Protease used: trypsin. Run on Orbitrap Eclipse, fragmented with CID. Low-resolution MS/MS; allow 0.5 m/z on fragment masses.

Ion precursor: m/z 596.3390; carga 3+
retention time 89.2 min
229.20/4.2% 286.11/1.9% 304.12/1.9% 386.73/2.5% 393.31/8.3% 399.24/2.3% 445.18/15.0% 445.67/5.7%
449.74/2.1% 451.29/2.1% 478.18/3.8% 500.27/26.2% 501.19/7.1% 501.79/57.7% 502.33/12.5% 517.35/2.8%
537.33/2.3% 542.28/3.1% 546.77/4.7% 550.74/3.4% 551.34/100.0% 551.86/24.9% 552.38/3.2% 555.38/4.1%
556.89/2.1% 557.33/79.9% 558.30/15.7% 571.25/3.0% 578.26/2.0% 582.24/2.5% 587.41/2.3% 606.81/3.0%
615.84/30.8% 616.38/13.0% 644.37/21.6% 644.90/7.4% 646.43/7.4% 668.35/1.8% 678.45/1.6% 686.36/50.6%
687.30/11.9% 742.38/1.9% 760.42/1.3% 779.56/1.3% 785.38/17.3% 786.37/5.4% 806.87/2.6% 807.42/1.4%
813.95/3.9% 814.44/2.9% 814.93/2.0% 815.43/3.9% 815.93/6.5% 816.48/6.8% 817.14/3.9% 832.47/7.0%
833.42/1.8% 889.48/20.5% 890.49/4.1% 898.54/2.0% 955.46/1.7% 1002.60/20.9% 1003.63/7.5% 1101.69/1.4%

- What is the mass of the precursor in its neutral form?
  1785.995 Da, obtained as 3 × (m/z − 1.00728).

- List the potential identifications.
  [+304.2071]-LVEWGLVEGPVER
Conf.: firm, 99%

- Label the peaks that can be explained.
  b(7)^2 = 551.34; y(5) = 557.33; b(6)^2 = 501.79; y(6) = 686.36; b(8)^2 = 615.84; y(4) = 500.27; b(9)^2 = 644.37; b(6) = 1002.60; b(5) = 889.48; y(7) = 785.38; y(5) iso1 = 558.30; b(5)^2 = 445.18; y(6) iso1 = 687.30; y(7)^2 = 393.31; b(6) iso1 = 1003.63; b(3) = 646.43; y(4) iso1 = 501.19; b(4) = 832.47; y(7) iso1 = 786.37; b(5) iso1 = 890.49; y(9)^2 = 478.18; b(7)-H2O^2 = 542.28; y(10)^2 = 571.25; b(8)-H2O^2 = 606.81; b(4)-H2O = 814.44; b(2) = 517.35; y(8)^2 = 449.74; y(8) = 898.54; y(2) = 304.12; b(4) iso1 = 833.42; y(9) = 955.46; b(7) = 1101.69